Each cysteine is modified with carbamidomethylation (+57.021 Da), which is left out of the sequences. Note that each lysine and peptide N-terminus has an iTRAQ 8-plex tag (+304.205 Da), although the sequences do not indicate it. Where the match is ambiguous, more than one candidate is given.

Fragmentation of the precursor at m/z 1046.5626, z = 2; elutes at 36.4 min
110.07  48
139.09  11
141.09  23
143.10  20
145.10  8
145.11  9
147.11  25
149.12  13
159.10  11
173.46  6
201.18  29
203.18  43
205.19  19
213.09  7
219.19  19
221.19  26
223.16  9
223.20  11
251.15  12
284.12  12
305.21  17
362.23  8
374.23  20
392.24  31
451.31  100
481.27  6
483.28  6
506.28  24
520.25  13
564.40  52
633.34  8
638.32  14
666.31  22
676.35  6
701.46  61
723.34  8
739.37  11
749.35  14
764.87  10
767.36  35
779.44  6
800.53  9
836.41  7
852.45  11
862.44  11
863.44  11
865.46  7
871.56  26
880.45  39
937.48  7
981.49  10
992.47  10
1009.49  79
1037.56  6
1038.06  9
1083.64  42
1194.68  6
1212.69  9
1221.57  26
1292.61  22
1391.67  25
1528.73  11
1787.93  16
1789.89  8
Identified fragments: 110.07 [immonium H]; 213.09 [int PD]; 223.16 [int HI-CO]; 251.15 [int HI]; 284.12 [int PDA]; 392.24 [b1]; 451.31 [y1]; 506.28 [b2]; 520.25 [int PDAVH]; 564.40 [y2]; 633.34 [int PDAVHI]; 638.32 [a3]; 666.31 [b3]; 701.46 [y3]; 739.37 [a4]; 749.35 [b4-H2O]; 764.87 [b11++]; 767.36 [b4]; 800.53 [y4]; 852.45 [a5]; 862.44 [b5-H2O]; 863.44 [b5-H2O iso1]; 871.56 [y5]; 880.45 [b5]; 981.49 [a6]; 1009.49 [b6]; 1037.56 [precursor-H2O++]; 1038.06 [precursor-NH3++]; 1083.64 [y7]; 1194.68 [y8-H2O]; 1212.69 [y8]; 1221.57 [b8]; 1292.61 [b9]; 1391.67 [b10]; 1528.73 [b11]
Top hit: SNCTIEPDAVHIK (prob. 0.99)
Modified residues: only the fixed ones; Formula: C76[13C]14H150N24[15N]2O28S; Explained intensity: 67%; Cleavages seen: 11 of 12; Precursor neutral mass: 2091.111 Da

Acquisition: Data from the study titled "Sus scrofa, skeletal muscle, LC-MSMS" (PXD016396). Organism: Sus scrofa domesticus. Sample conditions: run type: fraction series; strain: Duroc x Landrace x Large White crossbred; material: longissimus dorsi skeletal muscle; multiplexed diets: control (1.31% lysine), lysine deficiency (0.83% lysine), lysine rescue, pooled reference; fraction: 10. Cleaved with trypsin. Spectra were recorded on Orbitrap Fusion using HCD fragmentation.